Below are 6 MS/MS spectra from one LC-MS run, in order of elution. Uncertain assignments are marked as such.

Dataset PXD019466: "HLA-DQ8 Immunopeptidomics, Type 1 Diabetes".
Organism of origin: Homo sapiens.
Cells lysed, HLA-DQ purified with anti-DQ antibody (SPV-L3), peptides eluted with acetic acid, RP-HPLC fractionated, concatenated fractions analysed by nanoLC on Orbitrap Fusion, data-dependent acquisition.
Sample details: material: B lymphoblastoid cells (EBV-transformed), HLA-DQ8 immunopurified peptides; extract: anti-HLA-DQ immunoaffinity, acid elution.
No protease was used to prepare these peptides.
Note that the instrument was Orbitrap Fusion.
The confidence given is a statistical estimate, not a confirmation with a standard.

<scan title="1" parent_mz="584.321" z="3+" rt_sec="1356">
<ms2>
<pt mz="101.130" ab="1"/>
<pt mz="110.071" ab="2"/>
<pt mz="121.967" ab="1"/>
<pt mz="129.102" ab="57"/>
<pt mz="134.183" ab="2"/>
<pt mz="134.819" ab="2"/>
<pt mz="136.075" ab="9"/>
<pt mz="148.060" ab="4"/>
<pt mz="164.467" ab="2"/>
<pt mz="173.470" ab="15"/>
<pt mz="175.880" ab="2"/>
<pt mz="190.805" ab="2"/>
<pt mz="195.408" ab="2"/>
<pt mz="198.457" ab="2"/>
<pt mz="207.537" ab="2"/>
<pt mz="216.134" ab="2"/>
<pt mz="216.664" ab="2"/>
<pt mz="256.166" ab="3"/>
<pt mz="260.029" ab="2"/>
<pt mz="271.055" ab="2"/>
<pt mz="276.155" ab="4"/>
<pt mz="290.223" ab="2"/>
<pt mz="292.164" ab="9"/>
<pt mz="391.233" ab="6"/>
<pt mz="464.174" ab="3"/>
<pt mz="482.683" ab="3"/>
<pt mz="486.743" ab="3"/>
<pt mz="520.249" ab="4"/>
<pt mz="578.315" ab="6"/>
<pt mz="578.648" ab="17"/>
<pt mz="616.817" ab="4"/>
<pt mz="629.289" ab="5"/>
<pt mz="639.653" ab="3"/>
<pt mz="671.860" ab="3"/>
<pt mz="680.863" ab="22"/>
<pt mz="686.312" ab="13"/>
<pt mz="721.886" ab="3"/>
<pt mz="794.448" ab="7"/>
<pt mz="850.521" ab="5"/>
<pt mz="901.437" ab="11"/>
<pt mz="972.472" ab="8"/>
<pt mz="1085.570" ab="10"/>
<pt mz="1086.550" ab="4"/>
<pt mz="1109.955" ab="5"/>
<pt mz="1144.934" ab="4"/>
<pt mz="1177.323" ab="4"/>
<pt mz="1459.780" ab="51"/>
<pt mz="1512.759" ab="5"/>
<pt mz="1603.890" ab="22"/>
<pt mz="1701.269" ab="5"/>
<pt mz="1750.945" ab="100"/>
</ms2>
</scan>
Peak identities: 148.060 y1+ +E, 276.155 y2+ +K, 629.289 y5+ +HSE, 686.312 y6+ +G, 901.437 y8+ +SK, 972.472 y9+ +A, 486.743 y9++, 1085.570 y10+ +L, 616.817 y11++ +F, 680.863 y12++ +K, 1459.780 y13+ +V, 794.448 y14++ +K, 292.164 b2+ +YK, 391.233 b3+ +V, 850.521 b7+, 1603.890 b14+, 671.860 y12-H2O++, 721.886 y13-NH3++, 578.315 p-H2O+++, 578.648 p-NH3+++, 1750.945 p+, 216.134 internal SK, 110.071 immonium H, 136.075 immonium Y
Likeliest peptide: YKVKFLASKGHSEKE
Estimated confidence: 99%
Other candidates: n/a
PTMs: none
Intensity explained: 69%
Protein's organism: Homo sapiens
Neutral mass: 1749.941 Da

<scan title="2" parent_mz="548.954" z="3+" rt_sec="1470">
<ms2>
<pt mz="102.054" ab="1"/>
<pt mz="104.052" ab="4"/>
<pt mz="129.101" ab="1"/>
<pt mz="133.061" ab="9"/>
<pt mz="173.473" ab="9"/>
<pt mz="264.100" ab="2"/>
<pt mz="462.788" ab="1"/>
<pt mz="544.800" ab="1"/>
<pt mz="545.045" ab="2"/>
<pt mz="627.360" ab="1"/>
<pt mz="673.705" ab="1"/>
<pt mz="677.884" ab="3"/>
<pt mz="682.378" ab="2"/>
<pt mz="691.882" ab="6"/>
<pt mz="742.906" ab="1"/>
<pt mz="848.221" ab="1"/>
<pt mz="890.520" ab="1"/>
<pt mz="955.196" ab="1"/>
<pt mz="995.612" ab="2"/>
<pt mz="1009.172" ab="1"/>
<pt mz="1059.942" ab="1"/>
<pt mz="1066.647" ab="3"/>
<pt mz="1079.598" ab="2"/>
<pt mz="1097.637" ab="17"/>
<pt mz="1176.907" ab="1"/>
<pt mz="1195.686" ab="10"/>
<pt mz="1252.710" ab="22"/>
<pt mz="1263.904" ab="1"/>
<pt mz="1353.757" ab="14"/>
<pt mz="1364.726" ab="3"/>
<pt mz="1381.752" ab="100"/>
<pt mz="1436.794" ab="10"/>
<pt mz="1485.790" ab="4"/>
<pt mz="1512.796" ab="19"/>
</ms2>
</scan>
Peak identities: 133.061 y1+ +N, 264.100 y2+ +M, 462.788 b8++, 995.612 b9+ +A, 1066.647 b10+ +A, 1195.686 b11+ +E, 1252.710 b12+ +G, 1381.752 b13+ +E, 1512.796 b14+ +M, 1364.726 b13-NH3+, 682.378 b13-H2O++, 1353.757 a13+, 102.054 immonium E, 104.052 immonium M
Likeliest peptide: REARAKVIAAEGEMN
Estimated confidence: 50%
Other candidates: REARAKVLAAEGEMN (50%)
Mass alone cannot separate the I and L versions.
Neutral mass: 1643.840 Da

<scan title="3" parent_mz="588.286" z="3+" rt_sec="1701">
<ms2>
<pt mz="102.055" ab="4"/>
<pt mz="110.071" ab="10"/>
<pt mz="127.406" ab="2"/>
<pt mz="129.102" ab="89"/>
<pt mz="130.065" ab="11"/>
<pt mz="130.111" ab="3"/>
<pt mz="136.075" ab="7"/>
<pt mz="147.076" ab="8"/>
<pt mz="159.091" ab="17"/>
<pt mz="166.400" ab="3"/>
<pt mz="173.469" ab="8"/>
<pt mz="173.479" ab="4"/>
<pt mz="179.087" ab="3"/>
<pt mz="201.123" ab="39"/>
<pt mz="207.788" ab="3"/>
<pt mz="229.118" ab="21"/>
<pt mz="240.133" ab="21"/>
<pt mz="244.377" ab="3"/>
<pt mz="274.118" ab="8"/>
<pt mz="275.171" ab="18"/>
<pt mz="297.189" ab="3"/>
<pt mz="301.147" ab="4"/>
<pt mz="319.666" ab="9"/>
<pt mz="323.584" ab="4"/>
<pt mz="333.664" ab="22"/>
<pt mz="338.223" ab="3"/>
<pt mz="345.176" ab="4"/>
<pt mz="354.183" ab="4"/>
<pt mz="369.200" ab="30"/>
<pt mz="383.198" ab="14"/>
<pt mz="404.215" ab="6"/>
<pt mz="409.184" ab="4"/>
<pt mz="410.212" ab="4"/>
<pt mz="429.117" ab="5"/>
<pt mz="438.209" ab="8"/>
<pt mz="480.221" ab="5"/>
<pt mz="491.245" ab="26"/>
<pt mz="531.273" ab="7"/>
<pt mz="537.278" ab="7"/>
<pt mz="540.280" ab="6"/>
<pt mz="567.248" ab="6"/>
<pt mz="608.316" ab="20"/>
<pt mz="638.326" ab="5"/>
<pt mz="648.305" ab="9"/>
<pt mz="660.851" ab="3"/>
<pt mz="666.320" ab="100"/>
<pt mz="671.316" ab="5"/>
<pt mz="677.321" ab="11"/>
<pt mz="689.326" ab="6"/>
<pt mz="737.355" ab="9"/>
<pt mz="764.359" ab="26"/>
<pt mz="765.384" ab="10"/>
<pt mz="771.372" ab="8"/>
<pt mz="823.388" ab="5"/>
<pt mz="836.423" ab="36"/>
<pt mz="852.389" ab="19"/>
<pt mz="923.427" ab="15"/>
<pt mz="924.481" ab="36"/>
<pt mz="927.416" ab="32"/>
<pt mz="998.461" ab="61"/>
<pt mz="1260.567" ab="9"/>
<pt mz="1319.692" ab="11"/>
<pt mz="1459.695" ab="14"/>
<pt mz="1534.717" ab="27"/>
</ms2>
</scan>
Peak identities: 147.076 y2+ +AG, 275.171 y3+ +K, 404.215 y4+ +E, 491.245 y5+ +S, 677.321 y6+ +W, 764.359 y7+ +S, 927.416 y8+ +Y, 998.461 y9+ +A, 1534.717 y14+, 229.118 b2+ +VE, 666.320 b6+, 333.664 b6++, 765.384 b7+ +V, 383.198 b7++, 836.423 b8+ +A, 823.388 y15-H2O++, 648.305 b6-H2O+, 671.316 b12-H2O++, 201.123 a2+, 638.326 a6+, 274.118 internal SW, 301.147 internal KGD, 345.176 internal SEK, 409.184 internal GDHV, 438.209 internal KGDH, 102.055 immonium E, 110.071 immonium H, 136.075 immonium Y, 159.091 immonium W
Likeliest peptide: VEKGDHVAYSWSEKAG
Estimated confidence: 99%
Other candidates: n/a
PTMs: none
Intensity explained: 58%
Protein's organism: Homo sapiens
Neutral mass: 1761.836 Da

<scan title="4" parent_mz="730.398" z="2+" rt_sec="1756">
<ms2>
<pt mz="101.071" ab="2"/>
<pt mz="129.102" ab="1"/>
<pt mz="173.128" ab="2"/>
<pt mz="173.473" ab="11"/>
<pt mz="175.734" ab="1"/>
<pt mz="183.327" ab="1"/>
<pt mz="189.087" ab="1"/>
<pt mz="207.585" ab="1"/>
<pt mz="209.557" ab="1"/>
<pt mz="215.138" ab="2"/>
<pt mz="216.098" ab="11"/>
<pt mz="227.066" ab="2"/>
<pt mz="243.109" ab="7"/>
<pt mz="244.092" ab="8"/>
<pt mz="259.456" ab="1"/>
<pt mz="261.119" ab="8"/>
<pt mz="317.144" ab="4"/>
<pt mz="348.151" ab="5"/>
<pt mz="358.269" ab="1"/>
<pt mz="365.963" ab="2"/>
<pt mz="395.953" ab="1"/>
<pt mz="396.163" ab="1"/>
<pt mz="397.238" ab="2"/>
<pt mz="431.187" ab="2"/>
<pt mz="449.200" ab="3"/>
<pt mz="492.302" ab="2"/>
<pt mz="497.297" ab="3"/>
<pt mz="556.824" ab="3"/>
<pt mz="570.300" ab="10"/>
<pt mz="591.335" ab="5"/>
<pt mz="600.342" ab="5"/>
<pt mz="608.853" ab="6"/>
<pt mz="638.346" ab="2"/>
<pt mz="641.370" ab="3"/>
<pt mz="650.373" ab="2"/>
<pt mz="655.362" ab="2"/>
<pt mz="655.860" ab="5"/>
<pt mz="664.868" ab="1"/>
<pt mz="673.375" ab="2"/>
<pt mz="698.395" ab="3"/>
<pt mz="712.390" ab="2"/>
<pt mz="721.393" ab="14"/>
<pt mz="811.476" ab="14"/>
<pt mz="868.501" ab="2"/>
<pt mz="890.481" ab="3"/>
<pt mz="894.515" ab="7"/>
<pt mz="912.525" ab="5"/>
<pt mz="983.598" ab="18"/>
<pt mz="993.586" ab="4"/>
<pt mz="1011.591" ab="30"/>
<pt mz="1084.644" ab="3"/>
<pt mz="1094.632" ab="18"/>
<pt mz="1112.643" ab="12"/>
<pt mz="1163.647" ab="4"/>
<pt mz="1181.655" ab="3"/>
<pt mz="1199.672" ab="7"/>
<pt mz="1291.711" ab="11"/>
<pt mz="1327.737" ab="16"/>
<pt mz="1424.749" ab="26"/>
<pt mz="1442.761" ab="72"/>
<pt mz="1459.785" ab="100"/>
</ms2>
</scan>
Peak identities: 261.119 y2+ +QN, 348.151 y3+ +S, 449.200 y4+ +T, 570.300 b5+, 698.395 b6+ +K, 811.476 b7+ +L, 912.525 b8+ +T, 1011.591 b9+ +V, 1112.643 b10+ +T, 556.824 b10++, 1199.672 b11+ +S, 600.342 b11++, 1327.737 b12+ +Q, 243.109 y2-H2O+, 244.092 y2-NH3+, 431.187 y4-H2O+, 397.238 b7-H2O++, 894.515 b8-H2O+, 993.586 b9-H2O+, 497.297 b9-H2O++, 1094.632 b10-H2O+, 1181.655 b11-H2O+, 591.335 b11-H2O++, 655.362 b12-H2O++, 655.860 b12-NH3++, 101.071 a1+, 983.598 a9+, 1084.644 a10+, 721.393 p-H2O++, 1459.785 p+, 317.144 internal TSQ
Likeliest peptide: QGRLDKLTVTSQN
Estimated confidence: 99%
Other candidates: n/a
PTMs: none
Intensity explained: 64%
Protein's organism: Homo sapiens
Neutral mass: 1458.781 Da

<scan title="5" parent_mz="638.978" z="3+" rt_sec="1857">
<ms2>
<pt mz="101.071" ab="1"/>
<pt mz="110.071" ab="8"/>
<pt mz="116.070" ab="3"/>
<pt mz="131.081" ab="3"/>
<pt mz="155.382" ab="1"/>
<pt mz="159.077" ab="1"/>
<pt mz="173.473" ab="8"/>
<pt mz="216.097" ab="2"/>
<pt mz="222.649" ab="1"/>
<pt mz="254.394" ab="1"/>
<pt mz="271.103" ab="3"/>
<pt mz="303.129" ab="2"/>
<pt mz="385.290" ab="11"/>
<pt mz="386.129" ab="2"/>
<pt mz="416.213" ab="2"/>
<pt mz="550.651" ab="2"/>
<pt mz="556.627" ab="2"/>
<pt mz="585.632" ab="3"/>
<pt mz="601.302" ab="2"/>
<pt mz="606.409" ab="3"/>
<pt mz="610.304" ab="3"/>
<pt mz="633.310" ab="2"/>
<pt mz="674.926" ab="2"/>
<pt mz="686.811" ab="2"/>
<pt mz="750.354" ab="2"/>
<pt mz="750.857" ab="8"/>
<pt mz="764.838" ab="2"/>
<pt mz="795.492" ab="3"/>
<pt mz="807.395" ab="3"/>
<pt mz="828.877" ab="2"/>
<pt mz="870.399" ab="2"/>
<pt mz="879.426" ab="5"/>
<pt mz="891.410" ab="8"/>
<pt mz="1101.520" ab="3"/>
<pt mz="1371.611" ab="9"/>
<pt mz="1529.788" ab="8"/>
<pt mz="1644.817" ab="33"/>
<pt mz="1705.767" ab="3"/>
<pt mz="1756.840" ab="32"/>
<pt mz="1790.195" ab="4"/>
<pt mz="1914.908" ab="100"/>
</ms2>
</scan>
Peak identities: 271.103 y2+ +HD, 386.129 y3+ +D, 1371.611 y12+, 750.354 y13++ +K, 1756.840 y16+ +GSL, 159.077 b2+ +SA, 216.097 b3+ +G, 303.129 b4+ +S, 416.213 b5+ +L, 1529.788 b15+, 1644.817 b16+ +D, 131.081 a2+, 1914.908 p+, 101.071 immonium Q, 110.071 immonium H
Likeliest peptide: SAGSLKSSQLGREIDDHD
Estimated confidence: 90%
Other candidates: n/a
PTMs: none
Intensity explained: 69%
Protein's organism: Homo sapiens
Neutral mass: 1913.912 Da

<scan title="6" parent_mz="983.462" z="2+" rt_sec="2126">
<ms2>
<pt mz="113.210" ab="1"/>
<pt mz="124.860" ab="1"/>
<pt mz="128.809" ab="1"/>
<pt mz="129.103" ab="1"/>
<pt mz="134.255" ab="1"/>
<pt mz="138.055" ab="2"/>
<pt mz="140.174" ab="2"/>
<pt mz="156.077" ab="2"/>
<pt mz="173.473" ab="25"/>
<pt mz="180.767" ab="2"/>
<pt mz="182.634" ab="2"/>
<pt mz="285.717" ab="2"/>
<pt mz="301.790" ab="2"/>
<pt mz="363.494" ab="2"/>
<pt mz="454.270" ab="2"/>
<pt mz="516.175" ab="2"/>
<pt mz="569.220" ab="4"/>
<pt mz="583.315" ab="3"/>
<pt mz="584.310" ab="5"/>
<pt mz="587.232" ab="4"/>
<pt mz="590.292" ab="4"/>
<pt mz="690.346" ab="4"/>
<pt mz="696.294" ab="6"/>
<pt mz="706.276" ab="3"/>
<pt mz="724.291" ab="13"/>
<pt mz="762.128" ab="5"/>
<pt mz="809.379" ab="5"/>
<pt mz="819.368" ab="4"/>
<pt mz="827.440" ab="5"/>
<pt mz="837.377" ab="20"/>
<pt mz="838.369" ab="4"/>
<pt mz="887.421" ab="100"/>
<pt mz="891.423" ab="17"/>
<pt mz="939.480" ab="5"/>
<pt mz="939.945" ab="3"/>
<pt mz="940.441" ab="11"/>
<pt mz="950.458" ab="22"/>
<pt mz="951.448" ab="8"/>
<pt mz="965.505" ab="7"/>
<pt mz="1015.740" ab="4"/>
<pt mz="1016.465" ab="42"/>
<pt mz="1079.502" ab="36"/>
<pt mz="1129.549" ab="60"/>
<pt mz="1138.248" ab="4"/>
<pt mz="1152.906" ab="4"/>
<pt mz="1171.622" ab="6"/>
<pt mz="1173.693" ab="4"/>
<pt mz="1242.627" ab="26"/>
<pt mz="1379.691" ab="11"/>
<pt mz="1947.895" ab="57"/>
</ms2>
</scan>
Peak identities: 590.292 y5+, 887.421 y8+ +PAE, 1016.465 y9+ +E, 1129.549 y10+ +L, 1242.627 y11+ +L, 1379.691 y12+ +H, 690.346 y12++, 891.423 y16++, 939.945 y17++ +P, 587.232 b6+, 724.291 b7+ +H, 837.377 b8+ +L, 950.458 b9+ +L, 1079.502 b10+ +E, 569.220 b6-H2O+, 706.276 b7-H2O+, 819.368 b8-H2O+, 696.294 a7+, 809.379 a8+
Likeliest peptide: SPGESEHLLEPAEAERSQ
Estimated confidence: 90%
Other candidates: n/a
PTMs: none
Intensity explained: 68%
Protein's organism: Homo sapiens
Neutral mass: 1964.909 Da